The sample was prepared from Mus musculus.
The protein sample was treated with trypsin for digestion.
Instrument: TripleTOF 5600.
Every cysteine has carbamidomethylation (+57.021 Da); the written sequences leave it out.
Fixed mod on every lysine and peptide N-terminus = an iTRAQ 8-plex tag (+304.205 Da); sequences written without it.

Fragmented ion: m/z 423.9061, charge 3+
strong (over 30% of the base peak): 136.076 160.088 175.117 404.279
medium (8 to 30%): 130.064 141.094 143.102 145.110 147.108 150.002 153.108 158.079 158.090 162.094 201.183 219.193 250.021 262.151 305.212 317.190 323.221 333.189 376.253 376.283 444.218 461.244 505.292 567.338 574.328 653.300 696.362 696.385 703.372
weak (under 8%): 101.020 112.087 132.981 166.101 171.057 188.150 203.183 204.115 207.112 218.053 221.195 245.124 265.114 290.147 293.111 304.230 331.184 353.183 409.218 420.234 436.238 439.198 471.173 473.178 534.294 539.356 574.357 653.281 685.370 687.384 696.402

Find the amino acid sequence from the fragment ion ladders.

Precursor m/z 423.9061, charge 3+, neutral mass 1268.696 Da.

In the y series, reading runs from the C-terminus and begins at water plus a proton (19.018):
y1 175.117: +156.099 = R
y2 262.151: +87.034 = S
y3 333.189: +71.038 = A
y4 461.244: +128.055 = Q
y5 574.328: +113.084 = L/I
y6 703.372: +129.044 = E
Gap between the last y ion and the whole peptide (MH+): 566.33 = a gap consistent with V + Y, after taking off the terminal +304.21

b series (read from the N-terminus; start 1.007, a proton):
b1 404.279: +403.272 = V with the terminal +304.21
b2 567.338: +163.059 = Y
b3 696.385: +129.047 = E

The peptide comes out as VYELQASR, calculated mass 1268.703 Da. These steps cannot tell L from I.

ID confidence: 99%
What each peak is: b1+ at 404.28, imm(Y) at 136.08, y1+ at 175.12, y5+ at 574.33, y1-NH3+ at 158.09, y4+ at 461.24, y3+ at 333.19, intact tag at 305.21, y6+ at 703.37, b2+ at 567.34, y2+ at 262.15, b3+ at 696.39, a1+ at 376.28, y4-NH3+ at 444.22, y2-NH3+ at 245.12, y6-H2O+ at 685.37, imm(R-NH3) at 112.09, a2+ at 539.36